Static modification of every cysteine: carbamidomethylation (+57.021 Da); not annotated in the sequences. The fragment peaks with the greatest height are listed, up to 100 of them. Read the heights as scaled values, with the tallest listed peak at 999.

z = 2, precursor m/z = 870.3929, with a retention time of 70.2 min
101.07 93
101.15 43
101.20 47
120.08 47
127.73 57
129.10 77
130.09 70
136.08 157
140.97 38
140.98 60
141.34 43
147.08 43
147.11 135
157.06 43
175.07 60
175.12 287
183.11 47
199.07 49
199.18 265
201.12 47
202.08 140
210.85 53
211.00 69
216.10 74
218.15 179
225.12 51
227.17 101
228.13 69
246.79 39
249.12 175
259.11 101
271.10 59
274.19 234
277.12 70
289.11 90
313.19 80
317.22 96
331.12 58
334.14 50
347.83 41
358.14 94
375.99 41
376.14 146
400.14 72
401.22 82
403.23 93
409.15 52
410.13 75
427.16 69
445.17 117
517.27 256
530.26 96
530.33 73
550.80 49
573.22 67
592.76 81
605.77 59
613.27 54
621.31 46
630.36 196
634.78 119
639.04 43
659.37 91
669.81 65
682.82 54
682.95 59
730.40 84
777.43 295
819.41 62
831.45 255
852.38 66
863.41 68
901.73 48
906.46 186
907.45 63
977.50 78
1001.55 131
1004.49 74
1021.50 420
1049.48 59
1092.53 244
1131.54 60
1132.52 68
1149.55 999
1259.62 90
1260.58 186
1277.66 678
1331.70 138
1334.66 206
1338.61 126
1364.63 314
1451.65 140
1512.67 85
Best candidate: SSNSSQGADEFLNEVR
Probability correct: 99%
Elemental formula: C70H110N22O30
Calculated monoisotopic mass: 1738.7758 Da
Error: -2.6 ppm
Share of listed intensity explained: 47%
Cleavages seen: 12 of 15
Source protein: Protein kinase domain-containing protein (AXG93_4202s1020, A0A176WFV6)
Location: 411-426
Species: Marchantia polymorpha
Observed mass: 1738.771 Da
Order not fixed by the main ion series: S5-Q6, F11-L12
Fragment ions:
- 175.12: y1
- 274.19: y2
- 403.23: y3
- 517.27: y4
- 777.43: y6
- 906.46: y7
- 1021.50: y8
- 1092.53: y9
- 1149.55: y10
- 1364.63: y12
- 682.82: y12(2+)
- 175.07: b2
- 289.11: b3
- 376.14: b4
- 1131.54: y10-18
- 1132.52: y10-17
- 1260.58: y11-17
- 157.06: b2-18
- 271.10: b3-18
- 358.14: b4-18
- 445.17: b5-18
- 573.22: b6-18
- 147.08: a2
- 202.08: SN internal
- 216.10: SQ internal
- 228.13: LN internal
- 249.12: EF-28 internal
- 259.11: EF-18 internal
- 277.12: EF internal
- 101.07: Imm-Q
- 120.08: Imm-F

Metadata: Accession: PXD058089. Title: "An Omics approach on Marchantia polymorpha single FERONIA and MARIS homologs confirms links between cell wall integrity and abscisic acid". Sample source (organism): Marchantia polymorpha. The digest was prepared with trypsin. MS/MS on Q Exactive Plus, fragmentation by HCD.